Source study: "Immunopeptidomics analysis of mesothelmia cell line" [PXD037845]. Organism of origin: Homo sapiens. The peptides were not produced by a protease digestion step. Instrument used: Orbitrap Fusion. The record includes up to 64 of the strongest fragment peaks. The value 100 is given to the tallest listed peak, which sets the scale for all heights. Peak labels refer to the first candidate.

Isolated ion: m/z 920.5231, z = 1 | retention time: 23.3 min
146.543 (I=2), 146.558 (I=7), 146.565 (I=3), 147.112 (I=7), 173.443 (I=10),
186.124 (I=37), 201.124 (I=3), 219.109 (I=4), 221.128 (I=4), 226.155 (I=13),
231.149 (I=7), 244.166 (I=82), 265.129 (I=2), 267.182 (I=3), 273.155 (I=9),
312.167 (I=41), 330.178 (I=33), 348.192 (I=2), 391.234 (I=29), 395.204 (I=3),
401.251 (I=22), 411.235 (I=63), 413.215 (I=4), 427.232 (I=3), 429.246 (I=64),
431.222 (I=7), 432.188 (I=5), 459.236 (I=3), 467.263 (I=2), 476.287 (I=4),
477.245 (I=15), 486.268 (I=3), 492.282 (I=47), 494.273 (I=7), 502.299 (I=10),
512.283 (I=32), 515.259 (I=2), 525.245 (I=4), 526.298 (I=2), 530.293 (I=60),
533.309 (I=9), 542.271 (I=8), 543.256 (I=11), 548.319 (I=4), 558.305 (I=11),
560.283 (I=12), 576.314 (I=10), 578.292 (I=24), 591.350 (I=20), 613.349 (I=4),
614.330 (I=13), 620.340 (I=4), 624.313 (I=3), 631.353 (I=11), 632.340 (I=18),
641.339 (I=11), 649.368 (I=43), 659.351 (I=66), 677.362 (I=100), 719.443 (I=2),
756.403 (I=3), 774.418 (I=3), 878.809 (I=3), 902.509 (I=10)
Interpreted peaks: y1 +K (147.112), y2 +P (244.166), y3 +F (391.234), y4 +T (492.282), y5 +V (591.350), y6 +K (719.443), b4 (330.178), b5 +V (429.246), b6 +T (530.293), b7 +F (677.362), b8 +P (774.418), y2-H2O (226.155), b4-H2O (312.167), b5-H2O (411.235), b6-H2O (512.283), b7-H2O (659.351), b8-H2O (756.403), a5 (401.251), a6 (502.299), a7 (649.368), parent-H2O (902.509), int. GK (186.124), int. VT (201.124), int. SGK (273.155), int. VTF (348.192), int. KVTF (476.287)
Sequence: GSGKVTFPK
Probability: 0.99
Molecular formula: C42H69N11O12; Error: +3.4 ppm; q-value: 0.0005; Protein match: Neuroblast differentiation-associated protein AHNAK (AHNAK, Q09666); Location: 5652-5660; Organism: Homo sapiens; Precursor neutral mass: 919.516 Da